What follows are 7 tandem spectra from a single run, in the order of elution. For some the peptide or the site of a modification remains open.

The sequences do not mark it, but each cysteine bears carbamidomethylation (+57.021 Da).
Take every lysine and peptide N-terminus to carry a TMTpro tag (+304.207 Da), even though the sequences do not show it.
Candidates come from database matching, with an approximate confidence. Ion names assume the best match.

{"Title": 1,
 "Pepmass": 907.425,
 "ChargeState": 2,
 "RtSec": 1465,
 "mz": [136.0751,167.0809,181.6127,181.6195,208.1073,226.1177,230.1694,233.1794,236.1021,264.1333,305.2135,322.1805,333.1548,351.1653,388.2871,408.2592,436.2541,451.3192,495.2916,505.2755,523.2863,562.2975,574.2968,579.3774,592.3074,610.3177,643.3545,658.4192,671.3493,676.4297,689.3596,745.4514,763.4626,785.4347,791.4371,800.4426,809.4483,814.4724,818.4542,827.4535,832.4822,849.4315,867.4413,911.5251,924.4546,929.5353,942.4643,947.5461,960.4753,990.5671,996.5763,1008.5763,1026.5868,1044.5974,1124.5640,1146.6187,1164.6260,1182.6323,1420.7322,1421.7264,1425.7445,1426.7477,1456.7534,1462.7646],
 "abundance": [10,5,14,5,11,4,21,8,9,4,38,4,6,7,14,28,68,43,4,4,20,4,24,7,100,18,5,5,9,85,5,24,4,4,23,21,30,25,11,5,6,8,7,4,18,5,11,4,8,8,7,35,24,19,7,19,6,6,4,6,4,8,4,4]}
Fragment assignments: 226.1177 [int. PQ] | 305.2135 [intact tag] | 408.2592 [a(1)] | 436.2541 [b(1)] | 451.3192 [y(1)] | 495.2916 [a(2)] | 505.2755 [b(2)-H2O] | 523.2863 [b(2)] | 579.3774 [y(2)] | 592.3074 [b(3)-H3PO4] | 658.4192 [y(3)-H2O] | 676.4297 [y(3)] | 689.3596 [b(4)-H3PO4] | 745.4514 [y(4)-H3PO4] | 832.4822 [y(5)-H3PO4] | 929.5353 [y(6)-H3PO4] | 1026.5868 [y(7)-H3PO4] | 1124.5640 [y(7)]
Peptide: MSS(ph)PPSS(ph)PQK
Estimated probability: 55%
Runners-up: MSS(ph)PPS(ph)SPQK (45%)
Too few site-determining ions to place the modification firmly.
Protein: Fibronectin type-III domain-containing protein 3A (FNDC3A, Q9Y2H6)
Neutral mass: 1812.835 Da

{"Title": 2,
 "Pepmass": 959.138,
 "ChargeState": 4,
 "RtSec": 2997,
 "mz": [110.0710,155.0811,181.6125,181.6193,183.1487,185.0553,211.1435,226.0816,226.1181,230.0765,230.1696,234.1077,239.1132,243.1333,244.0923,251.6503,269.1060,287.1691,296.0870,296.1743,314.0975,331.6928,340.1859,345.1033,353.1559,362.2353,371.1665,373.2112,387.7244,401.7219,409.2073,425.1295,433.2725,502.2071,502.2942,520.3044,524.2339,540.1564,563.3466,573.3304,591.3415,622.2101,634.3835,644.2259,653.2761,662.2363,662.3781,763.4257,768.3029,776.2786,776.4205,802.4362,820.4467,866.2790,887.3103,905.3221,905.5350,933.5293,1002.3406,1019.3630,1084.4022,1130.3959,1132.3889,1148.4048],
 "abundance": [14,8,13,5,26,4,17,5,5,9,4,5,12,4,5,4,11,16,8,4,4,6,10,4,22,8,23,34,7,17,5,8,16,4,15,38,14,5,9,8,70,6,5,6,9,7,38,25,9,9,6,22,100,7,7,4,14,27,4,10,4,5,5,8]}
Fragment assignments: 110.0710 [immonium H] | 183.1487 [int. IP-CO] | 211.1435 [int. IP] | 226.0816 [int. EN-H2O] | 230.0765 [int. ND] | 234.1077 [y(2)] | 239.1132 [int. HT] | 243.1333 [int. LE] | 244.0923 [int. EN] | 269.1060 [int. MH] | 340.1859 [int. PLE] | 345.1033 [int. DND] | 353.1559 [y(3)-H2O] | 362.2353 [b(1)] | 371.1665 [y(3)] | 433.2725 [b(2)] | 502.2071 [y(4)] | 502.2942 [b(3)-H2O] | 520.3044 [b(3)] | 563.3466 [a(4)] | 573.3304 [b(4)-H2O] | 591.3415 [b(4)] | 622.2101 [int. PLES(ph)D] | 634.3835 [a(5)] | 644.2259 [y(5)-H2O] | 662.2363 [y(5)] | 662.3781 [b(5)] | 763.4257 [b(6)] | 776.2786 [y(6)] | 802.4362 [b(7)-H2O] | 820.4467 [b(7)] | 887.3103 [y(7)-H2O] | 905.3221 [y(7)] | 905.5350 [a(8)] | 933.5293 [b(8)] | 1002.3406 [y(8)-NH3] | 1019.3630 [y(8)] | 1130.3959 [y(9)-H2O] | 1148.4048 [y(9)]
Peptide: GASAATGIPLES(ph)DEDSNDNDNDIENENCMHTN
Estimated probability: 50%
Runners-up: GASAATGIPLESDEDS(ph)NDNDNDIENENCMHTN (45%)
Too few site-determining ions to place the modification firmly.
Protein: Ubiquitin carboxyl-terminal hydrolase 15 (USP15, Q9Y4E8)
Neutral mass: 3832.523 Da

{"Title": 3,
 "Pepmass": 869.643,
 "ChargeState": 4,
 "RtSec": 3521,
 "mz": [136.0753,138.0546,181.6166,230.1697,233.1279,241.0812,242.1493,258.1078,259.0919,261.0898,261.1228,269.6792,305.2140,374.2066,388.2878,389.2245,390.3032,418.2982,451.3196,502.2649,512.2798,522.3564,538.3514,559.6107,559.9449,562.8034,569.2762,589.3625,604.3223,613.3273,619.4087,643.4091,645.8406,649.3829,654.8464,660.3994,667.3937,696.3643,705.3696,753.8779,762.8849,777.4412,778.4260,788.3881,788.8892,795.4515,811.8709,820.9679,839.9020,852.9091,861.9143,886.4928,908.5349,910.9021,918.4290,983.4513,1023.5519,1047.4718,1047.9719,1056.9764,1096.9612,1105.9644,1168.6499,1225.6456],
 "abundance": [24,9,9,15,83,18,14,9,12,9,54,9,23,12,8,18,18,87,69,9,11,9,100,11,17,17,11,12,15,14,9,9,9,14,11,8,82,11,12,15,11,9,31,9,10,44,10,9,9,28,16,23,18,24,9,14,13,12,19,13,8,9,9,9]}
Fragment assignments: 136.0753 [immonium Y] | 233.1279 [int. PY-CO] | 241.0812 [int. EE-H2O] | 242.1493 [int. LQ] | 258.1078 [int. QE] | 259.0919 [int. EE] | 261.0898 [int. EM] | 261.1228 [int. PY] | 269.6792 [y(2)^2] | 305.2140 [intact tag] | 374.2066 [int. PYL] | 389.2245 [y(4)-H2O^2] | 390.3032 [a(1)] | 418.2982 [b(1)] | 451.3196 [y(1)] | 502.2649 [int. PYLQ] | 512.2798 [b(6)^2] | 538.3514 [y(2)] | 562.8034 [b(7)^2] | 604.3223 [b(8)-H2O^2] | 613.3273 [b(8)^2] | 643.4091 [b(3)] | 649.3829 [y(3)-H2O] | 654.8464 [b(9)-H3PO4^2] | 667.3937 [y(3)] | 705.3696 [b(10)-H3PO4^2] | 762.8849 [b(11)-H3PO4^2] | 777.4412 [y(4)-H2O] | 778.4260 [y(4)-NH3] | 795.4515 [y(4)] | 811.8709 [b(11)^2] | 886.4928 [b(5)] | 908.5349 [y(5)] | 910.9021 [b(13)-H3PO4^2] | 1023.5519 [b(6)] | 1168.6499 [y(7)] | 1225.6456 [b(8)]
Peptide: LPQQDHTTT(ph)TDS(ph)EMEEPYLQESK
Estimated probability: 70%
Runners-up: LPQQDHTTTT(ph)DS(ph)EMEEPYLQESK (10%); LPQQDHTT(ph)TTDS(ph)EMEEPYLQESK (10%)
Too few site-determining ions to place the modification firmly.
Protein: Polyhomeotic-like protein 2 (PHC2, Q8IXK0)
Neutral mass: 3474.543 Da

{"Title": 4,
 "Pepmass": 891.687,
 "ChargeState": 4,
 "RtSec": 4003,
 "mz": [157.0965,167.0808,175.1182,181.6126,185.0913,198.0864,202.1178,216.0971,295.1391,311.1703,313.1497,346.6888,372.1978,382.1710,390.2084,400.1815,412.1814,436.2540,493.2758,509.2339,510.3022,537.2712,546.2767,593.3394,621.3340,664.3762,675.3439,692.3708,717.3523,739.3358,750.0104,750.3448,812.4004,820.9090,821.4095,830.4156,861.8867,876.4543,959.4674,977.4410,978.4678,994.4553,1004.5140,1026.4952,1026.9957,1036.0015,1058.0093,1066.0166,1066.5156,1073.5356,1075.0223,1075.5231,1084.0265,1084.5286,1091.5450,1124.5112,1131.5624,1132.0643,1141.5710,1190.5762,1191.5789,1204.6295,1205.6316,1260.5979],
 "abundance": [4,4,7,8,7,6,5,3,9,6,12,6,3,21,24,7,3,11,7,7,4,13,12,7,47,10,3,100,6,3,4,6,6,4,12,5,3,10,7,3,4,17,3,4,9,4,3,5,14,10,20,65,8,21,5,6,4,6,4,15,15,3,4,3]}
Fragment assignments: 157.0965 [int. PS-CO] | 167.0808 [int. PS-H2O] | 175.1182 [y(1)] | 185.0913 [int. PS] | 198.0864 [int. SQ-H2O] | 216.0971 [int. SQ] | 295.1391 [int. PSQ-H2O] | 313.1497 [int. PSQ] | 372.1978 [y(3)-H2O] | 390.2084 [y(3)] | 400.1815 [int. PSQS] | 412.1814 [int. PAQD] | 436.2540 [b(1)] | 493.2758 [b(2)] | 509.2339 [int. PPAQD] | 593.3394 [a(3)] | 621.3340 [b(3)] | 664.3762 [a(4)] | 675.3439 [b(4)-NH3] | 692.3708 [b(4)] | 739.3358 [y(6)] | 820.9090 [y(15)-H3PO4^2] | 876.4543 [b(6)] | 994.4553 [y(9)] | 1004.5140 [b(7)] | 1026.4952 [y(19)-H3PO4^2] | 1026.9957 [y(19)-H3PO4^2 M+1] | 1073.5356 [b(8)-H2O] | 1075.0223 [y(20)-H3PO4^2] | 1075.5231 [y(10)-H2O] | 1091.5450 [b(8)] | 1131.5624 [y(21)-H3PO4^2] | 1132.0643 [y(21)-H3PO4^2 M+1] | 1190.5762 [y(11)] | 1191.5789 [y(11) M+1] | 1204.6295 [b(9)] | 1205.6316 [b(9) M+1]
Peptide: MGQAPSQSLLPPAQDQPRS(ph)PVPSAFSDQSR
Estimated probability: 99%
Protein: Serine/arginine repetitive matrix protein 2 (SRRM2, Q9UQ35)
Neutral mass: 3562.719 Da

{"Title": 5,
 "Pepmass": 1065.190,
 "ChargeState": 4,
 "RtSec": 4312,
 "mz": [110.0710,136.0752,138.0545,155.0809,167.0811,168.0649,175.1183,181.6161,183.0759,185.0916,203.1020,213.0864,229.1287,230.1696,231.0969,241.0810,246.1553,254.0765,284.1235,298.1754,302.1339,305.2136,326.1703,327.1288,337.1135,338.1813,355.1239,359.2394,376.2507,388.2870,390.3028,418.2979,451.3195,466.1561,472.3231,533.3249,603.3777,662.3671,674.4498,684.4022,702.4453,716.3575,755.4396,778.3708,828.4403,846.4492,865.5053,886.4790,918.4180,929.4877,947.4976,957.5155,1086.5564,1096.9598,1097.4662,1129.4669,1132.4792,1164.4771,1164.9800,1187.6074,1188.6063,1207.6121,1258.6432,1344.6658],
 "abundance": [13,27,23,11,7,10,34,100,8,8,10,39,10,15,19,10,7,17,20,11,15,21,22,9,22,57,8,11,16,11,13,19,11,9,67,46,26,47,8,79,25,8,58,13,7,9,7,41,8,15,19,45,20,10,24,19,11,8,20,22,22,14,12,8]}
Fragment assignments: 110.0710 [immonium H] | 136.0752 [immonium Y] | 167.0811 [int. PS-H2O] | 175.1183 [y(1)] | 185.0916 [int. PS] | 203.1020 [int. TE-CO] | 213.0864 [int. PD] | 229.1287 [y(2)-NH3] | 231.0969 [int. TE] | 246.1553 [y(2)] | 284.1235 [int. APD] | 302.1339 [int. TEA] | 305.2136 [intact tag] | 326.1703 [int. PDI] | 359.2394 [y(3)] | 390.3028 [a(1)] | 418.2979 [b(1)] | 472.3231 [y(4)] | 533.3249 [b(2)] | 662.3671 [b(3)] | 684.4022 [y(6)] | 716.3575 [b(10)^2] | 755.4396 [y(7)] | 828.4403 [b(5)-H2O] | 846.4492 [b(5)] | 886.4790 [y(8)] | 929.4877 [b(6)-H2O] | 947.4976 [b(6)] | 957.5155 [y(9)] | 1086.5564 [y(10)] | 1164.4771 [b(18)^2] | 1164.9800 [b(18)^2 M+1] | 1187.6074 [y(11)] | 1188.6063 [y(11) M+1] | 1207.6121 [b(8)] | 1258.6432 [y(12)] | 1344.6658 [b(9)]
Peptide: IDEPSTPYHSM(ox)M(ox)GDDEDACS(ph)DTEATEAMAPDILAR
Estimated probability: 50%
Runners-up: IDEPSTPYHSM(ox)M(ox)GDDEDACSDT(ph)EATEAMAPDILAR (35%); IDEPSTPYHS(ph)M(ox)M(ox)GDDEDACSDTEATEAMAPDILAR (10%)
Too few site-determining ions to place the modification firmly.
Protein: Protein phosphatase inhibitor 2 (PPP1R2, P41236)
Neutral mass: 4256.731 Da

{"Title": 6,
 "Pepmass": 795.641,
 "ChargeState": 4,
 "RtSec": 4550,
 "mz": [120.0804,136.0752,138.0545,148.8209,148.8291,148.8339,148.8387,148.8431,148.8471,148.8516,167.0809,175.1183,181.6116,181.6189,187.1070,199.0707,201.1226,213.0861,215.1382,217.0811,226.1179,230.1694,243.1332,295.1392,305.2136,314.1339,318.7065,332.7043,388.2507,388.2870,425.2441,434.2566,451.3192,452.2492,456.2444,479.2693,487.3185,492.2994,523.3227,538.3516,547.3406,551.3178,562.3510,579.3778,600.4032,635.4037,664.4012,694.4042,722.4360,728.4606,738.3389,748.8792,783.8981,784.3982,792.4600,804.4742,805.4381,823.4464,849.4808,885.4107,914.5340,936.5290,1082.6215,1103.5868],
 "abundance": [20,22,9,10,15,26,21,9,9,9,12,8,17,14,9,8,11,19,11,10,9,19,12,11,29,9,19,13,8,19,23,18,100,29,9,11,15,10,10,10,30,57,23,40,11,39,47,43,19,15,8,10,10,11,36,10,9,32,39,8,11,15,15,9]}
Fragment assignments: 199.0707 [int. TD-H2O] | 201.1226 [int. VT] | 215.1382 [int. LE-CO] | 217.0811 [int. TD] | 226.1179 [int. PQ] | 243.1332 [int. LE] | 305.2136 [intact tag] | 451.3192 [y(1)] | 452.2492 [b(1)] | 487.3185 [b(2)-CH4SO] | 523.3227 [a(2)] | 551.3178 [b(2)] | 562.3510 [y(2)-NH3] | 579.3778 [y(2)] | 600.4032 [b(3)-CH4SO] | 664.4012 [b(3)] | 694.4042 [y(3)] | 728.4606 [b(4)-CH4SO] | 792.4600 [b(4)] | 805.4381 [y(4)-H2O] | 823.4464 [y(4)] | 849.4808 [b(5)] | 936.5290 [y(5)]
Peptide: M(ox)VIQGPSS(ph)PQGEAM(ox)VTDVLEDQK
Estimated probability: 70%
Runners-up: M(ox)VIQGPS(ph)SPQGEAM(ox)VTDVLEDQK (15%)
Too few site-determining ions to place the modification firmly.
Protein: TP53-binding protein 1 (TP53BP1, Q12888)
Neutral mass: 3178.535 Da

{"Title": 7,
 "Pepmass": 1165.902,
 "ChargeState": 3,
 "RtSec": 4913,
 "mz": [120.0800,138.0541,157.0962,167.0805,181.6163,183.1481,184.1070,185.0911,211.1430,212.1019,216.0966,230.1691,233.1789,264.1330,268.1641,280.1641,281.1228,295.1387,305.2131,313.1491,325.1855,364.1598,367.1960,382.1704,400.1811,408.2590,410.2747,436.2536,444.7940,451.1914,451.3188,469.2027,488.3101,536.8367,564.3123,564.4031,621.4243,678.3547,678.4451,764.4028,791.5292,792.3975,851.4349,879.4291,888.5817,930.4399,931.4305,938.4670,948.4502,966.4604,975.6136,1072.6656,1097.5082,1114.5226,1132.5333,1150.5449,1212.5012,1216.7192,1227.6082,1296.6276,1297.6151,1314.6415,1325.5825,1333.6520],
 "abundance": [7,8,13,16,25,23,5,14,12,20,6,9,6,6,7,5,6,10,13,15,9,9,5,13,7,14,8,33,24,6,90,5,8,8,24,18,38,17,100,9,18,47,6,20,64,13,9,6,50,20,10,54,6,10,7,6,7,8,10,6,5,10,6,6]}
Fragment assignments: 120.0800 [immonium F] | 157.0962 [int. SP-CO] | 167.0805 [int. SP-H2O] | 183.1481 [int. PL-CO] | 184.1070 [int. PN-CO] | 185.0911 [int. SP] | 211.1430 [int. PL] | 212.1019 [int. PN] | 216.0966 [int. NT] | 268.1641 [int. PLG] | 295.1387 [int. PNT-H2O] | 305.2131 [intact tag] | 313.1491 [int. PNT] | 325.1855 [int. PLGG] | 400.1811 [int. PNTS] | 408.2590 [a(1)] | 436.2536 [b(1)] | 444.7940 [y(6)^2] | 451.3188 [y(1)] | 488.3101 [y(7)^2] | 536.8367 [y(8)^2] | 564.3123 [b(2)] | 564.4031 [y(2)] | 621.4243 [y(3)] | 678.3547 [b(3)] | 678.4451 [y(4)] | 764.4028 [a(4)] | 791.5292 [y(5)] | 792.3975 [b(4)] | 851.4349 [a(5)] | 879.4291 [b(5)] | 888.5817 [y(6)] | 938.4670 [a(6)] | 948.4502 [b(6)-H2O] | 966.4604 [b(6)] | 975.6136 [y(7)] | 1072.6656 [y(8)] | 1132.5333 [b(8)-H2O] | 1150.5449 [b(8)] | 1216.7192 [y(10)]
Peptide: MQNNSSPSIS(ph)PNTSFTSDGSPSPLGGIK
Estimated probability: 70%
Runners-up: MQNNSSPSISPNTS(ph)FTSDGSPSPLGGIK (10%); MQNNSSPSISPNTSFTS(ph)DGSPSPLGGIK (5%); MQNNSSPSISPNTSFT(ph)SDGSPSPLGGIK (5%)
Too few site-determining ions to place the modification firmly.
Protein: 5'-3' exoribonuclease 2 (XRN2, Q9H0D6)
Neutral mass: 3494.684 Da

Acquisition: This one is from Homo sapiens. Proteins were cut into peptides with trypsin. The peptide ions were fragmented by HCD; the mass spectrometer was Orbitrap Eclipse.